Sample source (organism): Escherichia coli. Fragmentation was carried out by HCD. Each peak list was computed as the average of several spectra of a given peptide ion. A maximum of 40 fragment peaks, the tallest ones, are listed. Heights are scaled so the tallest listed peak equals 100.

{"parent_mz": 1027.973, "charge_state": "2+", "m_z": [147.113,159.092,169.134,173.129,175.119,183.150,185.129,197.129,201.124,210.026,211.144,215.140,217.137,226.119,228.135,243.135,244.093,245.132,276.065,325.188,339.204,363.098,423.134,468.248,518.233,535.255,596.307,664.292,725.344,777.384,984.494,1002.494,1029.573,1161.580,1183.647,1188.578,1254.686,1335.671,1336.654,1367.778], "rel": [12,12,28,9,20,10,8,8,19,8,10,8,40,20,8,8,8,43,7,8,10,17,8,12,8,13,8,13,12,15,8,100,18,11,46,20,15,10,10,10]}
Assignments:
y1 +K	147.113
y4 +QEM	535.255
y5 +E	664.292
y6 +L	777.384
y8 +PQ	1002.494
y9 +W	1188.578
b2 +LM	245.132
y4-NH3	518.233
y8-H2O	984.494
a2	217.137
internal-IS-CO	173.129
internal-IS	201.124
internal-LE-CO	215.140
internal-PQ	226.119
internal-LE	243.135
internal-C(cam)D	276.065
internal-PQL	339.204
internal-SC(cam)D	363.098
internal-C(cam)DF	423.134
internal-PQLE	468.248
internal-PQLEQ	596.307
internal-PQLEQE	725.344
immonium W	159.092
Plausible peptides:
#1 LMISC(cam)DFWPQLEQEMK (99%)
Modifications: carbamidomethylation on C5 | Theoretical neutral mass: 2053.9311 Da | Share of listed intensity explained: 64% | Cleavages seen: 7 of 15 | Order not fixed by the main ion series: L1-M2, I3-F7, P9-Q10, Q13-M15